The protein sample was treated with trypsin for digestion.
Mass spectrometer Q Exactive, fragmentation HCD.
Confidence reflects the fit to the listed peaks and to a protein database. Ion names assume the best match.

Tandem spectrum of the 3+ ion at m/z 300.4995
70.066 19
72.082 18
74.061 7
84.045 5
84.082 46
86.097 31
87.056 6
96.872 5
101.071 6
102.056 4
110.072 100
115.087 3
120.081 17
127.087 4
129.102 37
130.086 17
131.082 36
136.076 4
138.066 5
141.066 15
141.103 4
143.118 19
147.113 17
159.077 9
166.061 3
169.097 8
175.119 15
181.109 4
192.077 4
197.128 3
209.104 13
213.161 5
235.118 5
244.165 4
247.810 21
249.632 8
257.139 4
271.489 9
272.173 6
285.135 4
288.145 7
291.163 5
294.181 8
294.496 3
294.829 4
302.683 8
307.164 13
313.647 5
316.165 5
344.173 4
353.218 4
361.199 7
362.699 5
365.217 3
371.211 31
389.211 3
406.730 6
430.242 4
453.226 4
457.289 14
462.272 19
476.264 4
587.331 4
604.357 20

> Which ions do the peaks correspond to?
147.113 y(1), 74.061 y(1)(2+), 244.165 y(2), 457.289 y(4), 604.357 y(5), 302.683 y(5)(2+), 371.211 y(6)(2+), 247.810 y(6)(3+), 406.730 y(7)(2+), 271.489 y(7)(3+), 159.077 b(2), 129.102 y(1)-H2O, 130.086 y(1)-NH3, 587.331 y(5)-NH3, 362.699 y(6)-NH3(2+), 141.066 b(2)-H2O, 131.082 a(2), 294.496 p-H2O(3+), 181.109 internal AH-CO, 209.104 internal AH, 257.139 internal HF-CO, 285.135 internal HF, 361.199 internal FGR, 70.066 immonium P, 84.082 immonium K-NH3, 110.072 immonium H, 120.081 immonium F

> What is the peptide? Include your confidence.
SAHFGRPK
Est. probability: 0.99